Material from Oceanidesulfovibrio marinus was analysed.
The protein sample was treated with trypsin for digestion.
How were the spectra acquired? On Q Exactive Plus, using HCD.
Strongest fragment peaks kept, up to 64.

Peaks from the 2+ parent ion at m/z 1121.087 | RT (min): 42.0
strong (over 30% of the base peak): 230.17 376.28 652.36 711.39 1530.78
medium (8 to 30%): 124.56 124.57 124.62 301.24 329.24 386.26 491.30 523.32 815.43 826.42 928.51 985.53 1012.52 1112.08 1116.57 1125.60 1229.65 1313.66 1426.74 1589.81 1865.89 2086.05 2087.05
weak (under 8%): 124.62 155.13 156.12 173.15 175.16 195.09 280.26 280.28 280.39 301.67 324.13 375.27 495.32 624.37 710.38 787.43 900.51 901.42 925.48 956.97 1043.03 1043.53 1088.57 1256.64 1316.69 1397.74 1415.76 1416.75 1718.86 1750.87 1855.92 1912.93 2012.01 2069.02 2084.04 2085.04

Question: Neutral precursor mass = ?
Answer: First m/z − 1.00728, then × 2: 2240.159 Da.

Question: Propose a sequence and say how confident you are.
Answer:
  [TMT6plex]-VGHEYLGMLSVDGYDK[TMT6plex] (very strong)

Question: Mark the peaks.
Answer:
GH internal: 195.09
cleaved tag: 230.17
a1: 301.24
GHE internal: 324.13
b1: 329.24
y1: 376.28
b2: 386.26
y2: 491.30
a3: 495.32
b3: 523.32
a4: 624.37
b4: 652.36
y4: 711.39
a5: 787.43
b5: 815.43
y5: 826.42
a6: 900.51
y6: 925.48
b6: 928.51
y15^2: 956.97
b7: 985.53
y7: 1012.52
parent-18^2: 1112.08
b8: 1116.57
y8: 1125.60
b9: 1229.65
y9: 1256.64
y10: 1313.66
b10: 1316.69
b11-18: 1397.74
b11: 1415.76
y11: 1426.74
b12: 1530.78
y12: 1589.81
y13: 1718.86
b14: 1750.87
y14: 1855.92
b15: 1865.89
y15: 1912.93

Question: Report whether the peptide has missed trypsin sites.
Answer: Missed cleavages: none.

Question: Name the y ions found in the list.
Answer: y1, y2, y4, y5, y6, y7, y8, y9, y10, y11, y12, y13, y14 and y15.

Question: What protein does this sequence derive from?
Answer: Sulfurtransferase TusA family protein (DQK91_16360, A0A6P1ZDI1), residues 62 to 77.